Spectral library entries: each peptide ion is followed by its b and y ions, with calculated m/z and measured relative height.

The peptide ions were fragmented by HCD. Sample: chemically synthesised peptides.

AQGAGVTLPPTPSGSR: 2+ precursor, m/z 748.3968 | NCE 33
{175.119, 69} y1; {200.103, 57} b2; {257.124, 99} b3; {328.162, 19} b4; {385.183, 13} b5; {399.709, 40} y8^2+; {456.251, 26} y9^2+; {484.251, 19} b6
{503.257, 68} y5; {585.299, 14} b7; {604.305, 8} y6; {698.383, 18} b8; {701.358, 51} y7; {798.410, 1000} y8; {911.495, 134} y9; {1012.542, 345} y10
{1090.589, 9} b12; {1111.611, 49} y11; {1168.632, 126} y12; {1239.669, 21} y13; {1296.691, 98} y14

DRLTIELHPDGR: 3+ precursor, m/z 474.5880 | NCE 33
{175.119, 188} y1; {222.614, 102} y4^2+; {232.140, 684} y2; {272.135, 34} b2; {291.143, 144} y5^2+; {347.167, 85} y3; {347.685, 21} y6^2+; {364.701, 13} b6^2+
{385.219, 12} b3; {444.220, 1000} y4; {468.749, 16} y8^2+; {486.267, 99} b4; {489.772, 35} b8^2+; {581.279, 109} y5; {595.812, 15} b10^2+; {599.351, 112} b5
{694.363, 46} y6; {728.394, 706} b6; {823.406, 32} y7; {841.478, 445} b7; {978.537, 24} b8

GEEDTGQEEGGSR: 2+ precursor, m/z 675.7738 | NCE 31
{175.119, 170} y1; {187.071, 918} b2; {262.151, 65} y2; {316.114, 187} b3; {319.172, 51} y3; {376.194, 454} y4; {381.672, 44} y7^2+; {410.183, 2} y8^2+
{431.141, 101} b4; {460.707, 4} y9^2+; {505.237, 338} y5; {518.221, 16} y10^2+; {532.189, 72} b5; {582.742, 23} y11^2+; {589.210, 3} b6; {634.279, 624} y6
{717.269, 23} b7; {762.338, 225} y7; {819.359, 1000} y8; {846.311, 24} b8; {920.407, 594} y9; {975.354, 10} b9; {1035.434, 507} y10; {1164.476, 196} y11

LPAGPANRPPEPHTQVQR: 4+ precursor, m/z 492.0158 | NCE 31
{175.119, 287} y1; {211.144, 110} b2; {282.181, 22} b3; {316.180, 17} y5^2+; {384.709, 96} y6^2+; {402.246, 128} y3; {433.236, 1000} y7^2+; {436.255, 25} b5
{486.924, 184} y12^3+; {510.603, 100} y13^3+; {530.305, 120} y4; {542.953, 254} y14^3+; {550.796, 46} b11^2+; {561.961, 447} y15^3+; {585.640, 284} y16^3+; {594.810, 47} y10^2+
{617.991, 57} y17^3+; {621.336, 20} b7; {631.352, 454} y5; {672.860, 94} y11^2+; {729.882, 49} y12^2+; {765.400, 24} y13^2+; {813.927, 110} y14^2+; {842.437, 289} y15^2+
{865.464, 33} y7; {877.956, 272} y16^2+; {1100.585, 11} b11; {1188.612, 50} y10

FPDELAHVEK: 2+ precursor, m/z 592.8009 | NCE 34
{147.113, 195} y1; {245.128, 98} b2; {276.155, 175} y2; {360.155, 77} b3; {375.224, 155} y3; {405.693, 68} b7^2+; {413.227, 17} y7^2+; {470.740, 29} y8^2+
{489.198, 53} b4; {512.283, 244} y4; {519.267, 1000} y9^2+; {583.320, 288} y5; {602.282, 15} b5; {673.319, 43} b6; {696.404, 213} y6; {810.378, 104} b7
{825.446, 310} y7; {909.446, 70} b8; {940.473, 870} y8; {1037.526, 320} y9

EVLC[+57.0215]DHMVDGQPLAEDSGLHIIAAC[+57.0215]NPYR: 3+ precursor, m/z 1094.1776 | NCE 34
{175.119, 200} y1; {229.118, 286} b2; {342.202, 99} b3; {435.235, 104} y3; {549.278, 76} y4; {607.809, 69} y10^2+; {642.771, 51} b11^2+; {691.297, 34} b12^2+
{709.309, 151} y5; {736.377, 79} y13^2+; {754.319, 257} b6; {780.346, 255} y6; {851.383, 567} y7; {885.359, 142} b7; {893.931, 65} y16^2+; {964.467, 1000} y8
{984.428, 132} b8; {998.999, 139} y18^2+; {1077.551, 553} y9; {1091.539, 43} y20^2+; {1099.455, 171} b9; {1102.491, 63} b20^2+; {1156.476, 56} b10; {1198.587, 47} y22^2+
{1214.610, 401} y10; {1264.107, 44} y23^2+; {1284.535, 335} b11; {1384.715, 119} y12; {1471.747, 93} y13; {1494.672, 54} b13; {1586.774, 104} y14; {1715.817, 89} y15
{1786.854, 97} y16

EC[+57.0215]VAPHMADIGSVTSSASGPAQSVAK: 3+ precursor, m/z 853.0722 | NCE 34
{147.113, 382} y1; {159.113, 66} y3^2+; {218.150, 223} y2; {290.081, 216} b2; {350.703, 73} y7^2+; {389.149, 137} b3; {404.250, 319} y4; {532.309, 154} y5
{634.774, 68} b12^2+; {694.298, 144} b6; {700.399, 462} y7; {757.420, 695} y8; {825.338, 89} b7; {844.452, 1000} y9; {896.375, 109} b8; {915.489, 460} y10
{1002.521, 446} y11; {1011.402, 204} b9; {1089.553, 471} y12; {1124.486, 218} b10; {1181.508, 175} b11; {1190.601, 378} y13; {1268.540, 179} b12; {1367.608, 85} b13

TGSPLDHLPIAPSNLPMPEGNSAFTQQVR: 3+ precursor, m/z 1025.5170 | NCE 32
{175.119, 252} y1; {246.108, 81} b3; {274.187, 49} y2; {343.161, 24} b4; {402.246, 68} y3; {425.233, 21} y7^2+; {530.305, 76} y4; {571.272, 68} b6
{631.352, 230} y5; {643.841, 24} b13^2+; {667.328, 1000} y12^2+; {700.862, 167} b14^2+; {708.331, 20} b7; {732.849, 81} y13^2+; {757.404, 330} b15^2+; {778.421, 85} y6
{781.375, 271} y14^2+; {821.415, 425} b8; {849.458, 39} y7; {894.939, 65} y16^2+; {918.468, 23} b9; {936.490, 240} y8; {984.498, 37} b19^2+; {986.981, 56} y18^2+
{1031.552, 249} b10; {1050.533, 14} y9; {1102.589, 614} b11; {1127.568, 12} y21^2+; {1199.642, 14} b12; {1222.599, 27} b24^2+; {1333.650, 596} y12; {1400.717, 152} b14
{1415.221, 41} y26^2+; {1458.737, 10} y27^2+; {1464.690, 126} y13; {1513.801, 146} b15; {1561.743, 384} y14; {1741.894, 52} b17; {1788.870, 5} y16; {1875.902, 8} y17

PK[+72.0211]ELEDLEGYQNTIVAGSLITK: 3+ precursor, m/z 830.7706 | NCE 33
{147.113, 173} y1; {248.160, 248} y2; {298.176, 269} b2; {361.245, 177} y3; {427.219, 418} b3; {474.329, 94} y4; {540.303, 269} b4; {542.264, 66} b9^2+
{561.361, 40} y5; {618.382, 415} y6; {669.345, 406} b5; {689.419, 574} y7; {784.372, 738} b6; {788.488, 1000} y8; {795.370, 249} b13^2+; {897.456, 324} b7
{901.572, 306} y9; {1002.619, 149} y10; {1026.499, 306} b8; {1065.534, 139} b19^2+; {1083.520, 503} b9; {1116.662, 289} y11; {1244.721, 101} y12; {1246.584, 57} b10
{1374.642, 76} b11

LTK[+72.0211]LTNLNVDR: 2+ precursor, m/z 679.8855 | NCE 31
{175.119, 622} y1; {215.139, 171} b2; {290.146, 99} y2; {365.696, 2} y6^2+; {372.219, 9} b6^2+; {389.214, 136} y3; {415.255, 326} b3; {416.220, 2} y7^2+
{503.257, 251} y4; {528.339, 44} b4; {572.820, 75} y9^2+; {592.830, 3} b10^2+; {616.341, 150} y5; {623.344, 43} y10^2+; {629.387, 14} b5; {730.384, 382} y6
{743.430, 28} b6; {831.432, 1000} y7; {944.516, 779} y8; {1144.632, 236} y9; {1245.680, 28} y10

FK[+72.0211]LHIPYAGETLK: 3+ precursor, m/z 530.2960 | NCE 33
{147.113, 471} y1; {260.197, 85} y2; {299.671, 179} b4^2+; {348.192, 311} b2; {361.245, 156} y3; {439.735, 543} y8^2+; {461.276, 448} b3; {547.309, 346} y5
{598.335, 1000} b4; {618.346, 626} y6; {711.419, 387} b5; {781.409, 500} y7; {878.462, 903} y8

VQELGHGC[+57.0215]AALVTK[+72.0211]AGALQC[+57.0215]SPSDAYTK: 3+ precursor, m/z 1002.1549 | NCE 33
{147.113, 371} y1; {228.134, 157} b2; {248.160, 243} y2; {357.177, 150} b3; {411.224, 386} y3; {482.261, 392} y4; {781.373, 1000} y7; {868.405, 791} y8

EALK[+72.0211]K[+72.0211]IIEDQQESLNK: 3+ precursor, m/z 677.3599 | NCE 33
{147.113, 375} y1; {201.087, 101} b2; {261.156, 613} y2; {314.171, 58} b3; {357.705, 181} b5^2+; {374.240, 212} y3; {461.272, 612} y4; {481.233, 54} y8^2+
{514.287, 402} b4; {590.314, 473} y5; {714.403, 1000} b5; {718.373, 364} y6; {827.487, 739} b6; {846.432, 194} y7; {940.571, 89} b7; {961.458, 521} y8
{1090.501, 799} y9; {1203.585, 318} y10